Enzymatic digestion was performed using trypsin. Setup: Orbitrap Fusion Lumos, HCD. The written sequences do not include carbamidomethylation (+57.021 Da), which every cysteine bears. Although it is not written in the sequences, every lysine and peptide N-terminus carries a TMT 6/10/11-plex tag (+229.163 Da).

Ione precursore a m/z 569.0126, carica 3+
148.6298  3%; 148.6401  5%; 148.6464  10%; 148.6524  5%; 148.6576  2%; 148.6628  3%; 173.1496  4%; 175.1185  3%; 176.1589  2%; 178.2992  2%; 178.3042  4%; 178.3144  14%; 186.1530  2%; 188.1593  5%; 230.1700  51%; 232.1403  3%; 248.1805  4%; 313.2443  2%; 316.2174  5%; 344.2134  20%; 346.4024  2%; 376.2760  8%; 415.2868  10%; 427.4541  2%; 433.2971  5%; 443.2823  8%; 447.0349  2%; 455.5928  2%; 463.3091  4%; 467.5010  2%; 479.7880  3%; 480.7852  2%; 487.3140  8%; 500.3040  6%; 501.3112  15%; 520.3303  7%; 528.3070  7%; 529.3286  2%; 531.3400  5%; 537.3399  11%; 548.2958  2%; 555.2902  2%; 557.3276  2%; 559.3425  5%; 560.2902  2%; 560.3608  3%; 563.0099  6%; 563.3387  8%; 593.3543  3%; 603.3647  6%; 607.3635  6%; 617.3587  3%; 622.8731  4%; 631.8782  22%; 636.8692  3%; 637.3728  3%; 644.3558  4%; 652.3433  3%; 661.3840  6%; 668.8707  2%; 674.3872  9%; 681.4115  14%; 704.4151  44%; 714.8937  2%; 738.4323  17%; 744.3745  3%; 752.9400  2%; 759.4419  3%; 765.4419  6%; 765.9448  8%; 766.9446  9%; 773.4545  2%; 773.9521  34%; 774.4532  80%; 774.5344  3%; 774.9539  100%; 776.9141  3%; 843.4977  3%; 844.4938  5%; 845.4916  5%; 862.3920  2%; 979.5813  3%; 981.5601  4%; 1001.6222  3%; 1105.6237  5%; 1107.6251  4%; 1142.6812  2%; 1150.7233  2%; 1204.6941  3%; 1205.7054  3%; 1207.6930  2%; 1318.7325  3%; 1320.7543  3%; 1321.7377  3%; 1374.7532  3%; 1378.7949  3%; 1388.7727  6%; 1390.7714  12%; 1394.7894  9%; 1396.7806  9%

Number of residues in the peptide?
The peptide is 11 residues long.

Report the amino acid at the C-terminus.
Lysine (K).

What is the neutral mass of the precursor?
The neutral mass is 1704.016 Da, from (m/z − 1.00728) × 3.

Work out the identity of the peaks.
tag ion = 230.17, a1 = 316.22, b1 = 344.21, y1 = 376.28, a2 = 415.29, y2 = 433.30, b2 = 443.28, b3 = 500.30, b6²⁺ = 501.31, y3 = 520.33, a4 = 529.33, y6²⁺ = 531.34, b4 = 557.33, int. GGSK = 559.34, prec-H2O³⁺ = 563.01, prec-NH3³⁺ = 563.34, b8²⁺ = 593.35, y8²⁺ = 603.36, y4 = 607.36, y9-H2O²⁺ = 622.87, y9²⁺ = 631.88, b9²⁺ = 636.87, b9²⁺ 13C = 637.37, b5 = 644.36, y10²⁺ = 681.41, y5 = 704.42, b6 = 1001.62

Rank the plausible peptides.
NVGGSKPSSGK (prob. 0.99)

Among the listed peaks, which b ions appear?
b1, b2, b3, b4, b5, b6, b8 and b9.

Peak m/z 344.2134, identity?
m/z 344.2134 is b1: the first residue (N), charge 1+.

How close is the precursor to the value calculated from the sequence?
Calculation gives m/z 569.0119, hence an error of +1.2 ppm.